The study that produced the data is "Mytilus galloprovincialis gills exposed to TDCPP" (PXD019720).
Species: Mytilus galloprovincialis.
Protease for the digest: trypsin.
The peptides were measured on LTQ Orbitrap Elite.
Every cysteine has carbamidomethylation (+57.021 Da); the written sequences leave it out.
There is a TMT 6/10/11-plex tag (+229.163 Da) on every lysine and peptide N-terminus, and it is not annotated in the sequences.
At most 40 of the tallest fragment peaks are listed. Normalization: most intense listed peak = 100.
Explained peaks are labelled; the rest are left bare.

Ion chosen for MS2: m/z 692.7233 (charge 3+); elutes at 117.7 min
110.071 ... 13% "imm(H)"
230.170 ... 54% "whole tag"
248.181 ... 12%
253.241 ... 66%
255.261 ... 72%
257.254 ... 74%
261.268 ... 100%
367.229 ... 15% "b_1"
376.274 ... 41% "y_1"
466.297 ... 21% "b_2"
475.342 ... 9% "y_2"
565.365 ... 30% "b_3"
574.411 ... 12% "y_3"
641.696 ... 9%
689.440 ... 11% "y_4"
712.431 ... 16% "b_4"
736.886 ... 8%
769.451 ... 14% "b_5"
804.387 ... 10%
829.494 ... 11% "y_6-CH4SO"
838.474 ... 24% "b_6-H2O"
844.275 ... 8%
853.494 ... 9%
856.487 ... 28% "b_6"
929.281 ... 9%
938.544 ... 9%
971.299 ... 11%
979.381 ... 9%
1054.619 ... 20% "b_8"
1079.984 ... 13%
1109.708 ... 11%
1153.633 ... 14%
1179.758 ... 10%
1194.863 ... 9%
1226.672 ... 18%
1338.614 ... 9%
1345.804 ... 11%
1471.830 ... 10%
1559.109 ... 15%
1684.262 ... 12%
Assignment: HVVFGSVVEGM(ox)DVVK
Estimated probability: 99%
Modified residues: oxidation on M11
Monoisotopic mass: 2075.1491 Da
Precursor mass error: -0.5 ppm
Share of listed intensity explained: 37%
Observed mass: 2075.148 Da